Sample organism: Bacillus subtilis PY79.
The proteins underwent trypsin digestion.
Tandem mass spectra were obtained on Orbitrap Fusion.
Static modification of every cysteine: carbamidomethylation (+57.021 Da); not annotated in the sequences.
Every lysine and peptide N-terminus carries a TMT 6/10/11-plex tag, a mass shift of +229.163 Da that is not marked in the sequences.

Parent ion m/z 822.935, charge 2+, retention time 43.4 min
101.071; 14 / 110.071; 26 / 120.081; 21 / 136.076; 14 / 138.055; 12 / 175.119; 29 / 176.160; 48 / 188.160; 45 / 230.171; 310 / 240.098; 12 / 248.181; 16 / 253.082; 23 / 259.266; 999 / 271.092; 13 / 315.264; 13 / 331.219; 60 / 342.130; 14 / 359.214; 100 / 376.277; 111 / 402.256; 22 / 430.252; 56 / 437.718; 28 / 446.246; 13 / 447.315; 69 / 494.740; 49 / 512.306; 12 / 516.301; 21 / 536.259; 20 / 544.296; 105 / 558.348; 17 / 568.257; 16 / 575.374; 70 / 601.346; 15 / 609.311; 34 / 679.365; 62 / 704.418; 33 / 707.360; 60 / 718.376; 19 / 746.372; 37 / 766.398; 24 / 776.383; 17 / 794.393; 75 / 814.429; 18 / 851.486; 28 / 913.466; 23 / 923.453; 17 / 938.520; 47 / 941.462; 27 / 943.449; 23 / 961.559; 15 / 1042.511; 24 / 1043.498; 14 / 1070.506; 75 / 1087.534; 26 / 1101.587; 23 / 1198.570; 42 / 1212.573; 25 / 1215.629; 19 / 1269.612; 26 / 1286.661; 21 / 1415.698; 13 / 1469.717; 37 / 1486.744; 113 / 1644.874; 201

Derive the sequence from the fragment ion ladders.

At charge 2+, a precursor m/z of 822.935 gives a neutral mass of 1643.855 Da.

The y ladder begins at 19.018 (water plus a proton) and is read from the C-terminus:
y1 376.277: +357.259 = K(+229.16)
y2 447.315: +71.038 = A
y3 575.374: +128.059 = Q
y4 704.418: +129.044 = E
y5 851.486: +147.068 = F
y6 938.520: +87.034 = S
y7 1101.587: +163.067 = Y
y8 1215.629: +114.042 = N
y9 1286.661: +71.032 = A
MH+ exceeds the last y ion by 358.20, corresponding to E with the terminal +229.16

The b ions, taken from the N-terminus, build up from a proton (1.007):
b1 359.214: +358.207 = E with the terminal +229.16
b2 430.252: +71.038 = A
b3 544.296: +114.044 = N
b4 707.360: +163.064 = Y
b5 794.393: +87.033 = S
b6 941.462: +147.069 = F
b7 1070.506: +129.044 = E
b8 1198.570: +128.064 = Q
b9 1269.612: +71.042 = A
MH+ - H2O - last b ion: 357.24 = K(+229.16)

Answer: the peptide is EANYSFEQAK, with calculated mass 1643.856 Da.

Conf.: 99%
Assignments: 376.28 [y1], 447.32 [y2], 575.37 [y3], 704.42 [y4], 851.49 [y5], 938.52 [y6], 1101.59 [y7], 1215.63 [y8], 1286.66 [y9], 359.21 [b1], 430.25 [b2], 544.30 [b3], 707.36 [b4], 794.39 [b5], 941.46 [b6], 1070.51 [b7], 1198.57 [b8], 1269.61 [b9], 558.35 [y3-17], 776.38 [b5-18], 923.45 [b6-18], 331.22 [a1], 402.26 [a2], 516.30 [a3], 679.37 [a4], 766.40 [a5], 913.47 [a6], 1042.51 [a7], 814.43 [parent-17^2], 1644.87 [parent], 101.07 [imm Q], 120.08 [imm F], 136.08 [imm Y], 230.17 [whole tag]